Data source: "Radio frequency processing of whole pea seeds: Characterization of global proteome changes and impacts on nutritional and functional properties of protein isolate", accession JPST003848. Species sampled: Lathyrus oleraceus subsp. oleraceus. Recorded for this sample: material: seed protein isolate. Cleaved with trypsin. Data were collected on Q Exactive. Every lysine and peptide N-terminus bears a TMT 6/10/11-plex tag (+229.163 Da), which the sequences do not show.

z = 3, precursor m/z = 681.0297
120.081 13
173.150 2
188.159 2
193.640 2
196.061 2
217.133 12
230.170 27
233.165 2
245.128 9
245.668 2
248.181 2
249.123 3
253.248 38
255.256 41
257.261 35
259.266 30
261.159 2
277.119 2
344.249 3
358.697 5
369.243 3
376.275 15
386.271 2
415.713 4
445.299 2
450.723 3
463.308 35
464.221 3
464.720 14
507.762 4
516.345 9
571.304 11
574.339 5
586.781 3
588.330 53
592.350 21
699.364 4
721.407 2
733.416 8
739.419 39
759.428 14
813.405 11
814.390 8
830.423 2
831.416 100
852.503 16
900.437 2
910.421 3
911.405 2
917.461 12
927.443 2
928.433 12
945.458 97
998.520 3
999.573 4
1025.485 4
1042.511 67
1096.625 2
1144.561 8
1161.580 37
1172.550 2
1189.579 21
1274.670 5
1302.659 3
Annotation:
376.275 y1
463.308 y2
592.350 y3
739.419 y4
852.503 y5
999.573 y6
1096.625 y7
386.271 b1
193.640 b1++
588.330 b3
358.697 b4++
831.416 b5
945.458 b6
1042.511 b7
1189.579 b8
1302.659 b9
445.299 y2-H2O
574.339 y3-H2O
721.407 y4-H2O
571.304 b3-NH3
699.364 b4-NH3
813.405 b5-H2O
814.390 b5-NH3
927.443 b6-H2O
928.433 b6-NH3
464.720 b6-NH3++
1025.485 b7-NH3
1172.550 b8-NH3
586.781 b8-NH3++
917.461 a6
1161.580 a8
1274.670 a9
217.133 internal PF-CO
233.165 internal FI-CO
245.128 internal PF
249.123 internal FE-CO
261.159 internal FI
277.119 internal FE
120.081 immonium F
230.170 intact tag
Hits:
  RSDQDNPFIFESK (confidence 99%)
Precursor error: -0.5 ppm
Intensity explained: 75%
Bond coverage: 11 of 12
Measured neutral mass: 2040.067 Da
Residues the ladder does not order: S2-D3